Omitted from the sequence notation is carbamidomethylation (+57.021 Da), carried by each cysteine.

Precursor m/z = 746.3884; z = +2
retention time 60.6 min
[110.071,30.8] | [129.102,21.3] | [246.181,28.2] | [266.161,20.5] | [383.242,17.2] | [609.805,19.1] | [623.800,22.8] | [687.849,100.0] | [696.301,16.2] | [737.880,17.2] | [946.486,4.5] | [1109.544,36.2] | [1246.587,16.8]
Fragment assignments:
imm(H): 110.07
y2: 246.18
int HK: 266.16
y3: 383.24
b10 2+: 623.80
b11 2+: 687.85
prec-NH3 2+: 737.88
b8: 946.49
b9: 1109.54
b10: 1246.59
Proposed peptide: FRQEGSQLYHKV
Estimated probability: 90%
Elemental formula: C67H102N20O19
Monoisotopic mass: 1490.7630 Da
Mass error: -0.5 ppm
Matched intensity: 84%
Backbone bonds with an ion: 4 of 11
Residues the ladder does not order: F1-L8

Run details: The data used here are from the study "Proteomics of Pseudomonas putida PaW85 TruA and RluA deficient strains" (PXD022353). The specimen is from Pseudomonas putida KT2440. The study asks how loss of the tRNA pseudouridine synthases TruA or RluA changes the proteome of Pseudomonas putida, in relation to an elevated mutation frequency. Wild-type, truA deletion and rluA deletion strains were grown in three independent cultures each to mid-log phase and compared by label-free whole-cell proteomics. Sample details: strain: PaW85 (KT2440 isogenic); material: whole cells; genotype: rluA deletion; medium: M9 glucose + casamino acids; time: mid-log phase. Proteins were proteolysed with trypsin. Spectra from LTQ Orbitrap XL.